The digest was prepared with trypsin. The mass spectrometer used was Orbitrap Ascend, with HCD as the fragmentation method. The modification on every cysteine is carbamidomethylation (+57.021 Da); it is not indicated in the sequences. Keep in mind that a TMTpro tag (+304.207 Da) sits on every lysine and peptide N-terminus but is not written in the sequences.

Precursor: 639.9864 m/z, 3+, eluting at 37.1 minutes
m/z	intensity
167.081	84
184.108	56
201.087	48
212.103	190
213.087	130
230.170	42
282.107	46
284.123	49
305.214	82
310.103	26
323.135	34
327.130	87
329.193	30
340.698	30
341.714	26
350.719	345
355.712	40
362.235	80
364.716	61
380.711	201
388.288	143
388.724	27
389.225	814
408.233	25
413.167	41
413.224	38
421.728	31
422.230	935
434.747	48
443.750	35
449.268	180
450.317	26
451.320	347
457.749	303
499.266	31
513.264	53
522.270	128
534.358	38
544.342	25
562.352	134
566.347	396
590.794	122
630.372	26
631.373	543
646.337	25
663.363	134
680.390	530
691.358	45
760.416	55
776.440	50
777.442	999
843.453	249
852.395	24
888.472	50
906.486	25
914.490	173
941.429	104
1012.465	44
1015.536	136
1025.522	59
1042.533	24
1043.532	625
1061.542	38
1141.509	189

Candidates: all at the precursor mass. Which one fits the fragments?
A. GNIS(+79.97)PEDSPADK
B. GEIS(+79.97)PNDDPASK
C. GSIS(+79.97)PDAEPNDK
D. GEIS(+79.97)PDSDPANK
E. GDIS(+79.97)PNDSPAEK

C. Matched b and y ions per candidate: 3 for A, 2 for B, 13 for C, 2 for D and 2 for E.

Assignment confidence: confident, 99%
Interpreted peaks: y1 = 451.320, y2 = 566.347, y3 = 680.390, y3²⁺ = 340.698, y4 = 777.442, y4²⁺ = 389.225, y5 = 906.486, b1 = 362.235, b2 = 449.268, b3 = 562.352, b6 = 941.429, b7 = 1012.465, b8 = 1141.509, y3-NH3 = 663.363, y4-NH3 = 760.416, y4-NH3²⁺ = 380.711, y5-H2O = 888.472, b3-H2O = 544.342, b4-H3PO4 = 631.373, b6-H3PO4 = 843.453, b7-H3PO4 = 914.490, b8-H3PO4 = 1043.532, a3 = 534.358, int(PN-CO) = 184.108, int(AE) = 201.087, int(PN) = 212.103, int(PD) = 213.087, int(PDA) = 284.123, int(PND) = 327.130, int(PDAE) = 413.167, cleaved tag = 305.214